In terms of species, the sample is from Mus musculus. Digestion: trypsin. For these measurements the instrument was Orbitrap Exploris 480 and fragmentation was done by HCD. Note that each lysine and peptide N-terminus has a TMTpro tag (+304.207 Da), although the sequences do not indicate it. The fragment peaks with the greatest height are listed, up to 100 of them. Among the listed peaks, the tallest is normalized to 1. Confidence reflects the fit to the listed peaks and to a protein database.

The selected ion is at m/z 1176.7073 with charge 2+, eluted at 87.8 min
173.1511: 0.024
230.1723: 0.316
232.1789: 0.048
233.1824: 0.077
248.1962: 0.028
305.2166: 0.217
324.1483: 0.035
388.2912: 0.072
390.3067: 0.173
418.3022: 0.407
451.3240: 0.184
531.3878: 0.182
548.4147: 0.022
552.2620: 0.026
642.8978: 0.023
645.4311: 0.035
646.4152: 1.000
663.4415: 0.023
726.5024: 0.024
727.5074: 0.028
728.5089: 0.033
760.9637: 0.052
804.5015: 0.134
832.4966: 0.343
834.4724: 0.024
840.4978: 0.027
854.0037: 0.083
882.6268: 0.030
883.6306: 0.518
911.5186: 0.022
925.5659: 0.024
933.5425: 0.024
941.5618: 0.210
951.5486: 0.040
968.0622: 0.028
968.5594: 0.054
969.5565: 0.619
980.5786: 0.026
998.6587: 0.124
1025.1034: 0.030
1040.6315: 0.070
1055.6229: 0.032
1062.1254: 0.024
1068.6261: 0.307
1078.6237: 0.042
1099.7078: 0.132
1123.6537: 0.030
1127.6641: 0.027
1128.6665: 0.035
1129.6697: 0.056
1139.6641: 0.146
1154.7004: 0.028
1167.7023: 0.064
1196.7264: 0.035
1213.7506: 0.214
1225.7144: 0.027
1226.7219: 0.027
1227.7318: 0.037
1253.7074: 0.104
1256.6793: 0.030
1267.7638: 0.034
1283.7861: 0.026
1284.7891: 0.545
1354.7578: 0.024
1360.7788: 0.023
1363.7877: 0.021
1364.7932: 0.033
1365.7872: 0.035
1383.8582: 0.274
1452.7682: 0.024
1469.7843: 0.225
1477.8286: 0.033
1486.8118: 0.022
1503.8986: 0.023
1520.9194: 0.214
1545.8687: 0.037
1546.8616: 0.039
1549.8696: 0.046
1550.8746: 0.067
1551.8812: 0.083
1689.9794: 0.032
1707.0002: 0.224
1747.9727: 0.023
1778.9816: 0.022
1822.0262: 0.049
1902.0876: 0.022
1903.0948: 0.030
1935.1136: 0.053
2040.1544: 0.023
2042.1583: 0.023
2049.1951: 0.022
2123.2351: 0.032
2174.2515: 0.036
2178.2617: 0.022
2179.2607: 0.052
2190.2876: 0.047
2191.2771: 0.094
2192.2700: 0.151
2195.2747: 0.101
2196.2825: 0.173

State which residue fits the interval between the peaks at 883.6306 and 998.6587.
gap=115.0281; residue=aspartate (D); residue mass=115.0269

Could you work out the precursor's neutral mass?
Neutral mass: 2351.400 Da; formula: (m/z − 1.00728) × 2.

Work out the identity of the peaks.
y1 +K = 451.3240, y2 +K = 883.6306, y3 +D = 998.6587, y4 +T = 1099.7078, y5 +N = 1213.7506, y6 +A = 1284.7891, y6^2+ = 642.8978, y7 +V = 1383.8582, y8 +H = 1520.9194, y8^2+ = 760.9637, y9 +W = 1707.0002, y9^2+ = 854.0037, y10 +D = 1822.0262, y10^2+ = 911.5186, y11 +L = 1935.1136, y11^2+ = 968.0622, b1 +I = 418.3022, b2 +L = 531.3878, b3 +D = 646.4152, b4 +W = 832.4966, b5 +H = 969.5565, b6 +V = 1068.6261, b7 +A = 1139.6641, b8 +N = 1253.7074, b9 +T = 1354.7578, b10 +D = 1469.7843, b11 +K = 1902.0876, b11^2+ = 951.5486, y5-NH3 = 1196.7264, y6-NH3 = 1267.7638, y8-NH3 = 1503.8986, y9-NH3 = 1689.9794, b10-NH3 = 1452.7682, a1 = 390.3067, a4 = 804.5015, a5 = 941.5618, a6 = 1040.6315, a8 = 1225.7144, p-H2O^2+ = 1167.7023, int WH = 324.1483, int LDWH = 552.2620, whole tag = 305.2166, y11^2+ isotope = 968.5594, a8 isotope = 1226.7219, a8 2nd isotope = 1227.7318, b11 isotope = 1903.0948

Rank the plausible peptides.
ILDWHVANTDKK
Confidence: 99%

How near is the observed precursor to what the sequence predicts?
That is an error of +9.2 ppm, since the calculated m/z is 1176.6964.

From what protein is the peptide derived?
Transaldolase (Taldo1, Q93092), residues 193 to 204.